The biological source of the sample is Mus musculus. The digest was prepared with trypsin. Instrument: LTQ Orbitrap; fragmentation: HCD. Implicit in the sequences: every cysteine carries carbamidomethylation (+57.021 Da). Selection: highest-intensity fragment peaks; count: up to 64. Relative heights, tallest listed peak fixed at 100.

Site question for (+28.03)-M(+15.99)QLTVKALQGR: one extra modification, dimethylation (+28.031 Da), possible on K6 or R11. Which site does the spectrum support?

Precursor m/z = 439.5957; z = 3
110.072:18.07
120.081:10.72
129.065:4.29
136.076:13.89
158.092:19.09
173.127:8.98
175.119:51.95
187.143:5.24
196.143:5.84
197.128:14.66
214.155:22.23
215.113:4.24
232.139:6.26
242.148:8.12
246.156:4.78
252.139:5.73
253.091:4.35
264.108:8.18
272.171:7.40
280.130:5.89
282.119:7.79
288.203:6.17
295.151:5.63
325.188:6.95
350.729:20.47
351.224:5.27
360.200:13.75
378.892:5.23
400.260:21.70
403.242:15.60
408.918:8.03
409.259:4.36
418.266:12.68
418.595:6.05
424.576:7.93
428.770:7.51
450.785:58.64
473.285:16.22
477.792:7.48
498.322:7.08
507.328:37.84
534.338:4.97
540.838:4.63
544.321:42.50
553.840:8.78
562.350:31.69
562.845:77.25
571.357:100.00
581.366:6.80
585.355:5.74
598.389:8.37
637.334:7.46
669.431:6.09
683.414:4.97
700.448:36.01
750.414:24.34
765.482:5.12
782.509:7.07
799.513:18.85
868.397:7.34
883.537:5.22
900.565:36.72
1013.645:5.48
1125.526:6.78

The fragment evidence, y1 at 175.119, y4 at 473.285 and y5 at 544.321, agrees with K6 but not with R11. Localized to K6: (+28.03)-M(+15.99)QLTVK(+28.03)ALQGR.

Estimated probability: 0.90
Interpreted peaks: 158.092 y1-NH3; 175.119 y1; 214.155 internal-QL-CO; 215.113 y2-NH3; 232.139 y2; 242.148 internal-QL; 350.729 y6(2+); 360.200 y3; 400.260 y7(2+); 418.266 p-CH4SO(3+); 450.785 y8(2+); 473.285 y4; 498.322 y9-H2O(2+); 507.328 y9(2+); 544.321 y5; 562.350 y10-H2O(2+); 562.845 y10-NH3(2+); 571.357 y10(2+); 683.414 y6-NH3; 700.448 y6; 799.513 y7; 883.537 y8-NH3; 900.565 y8; 1013.645 y9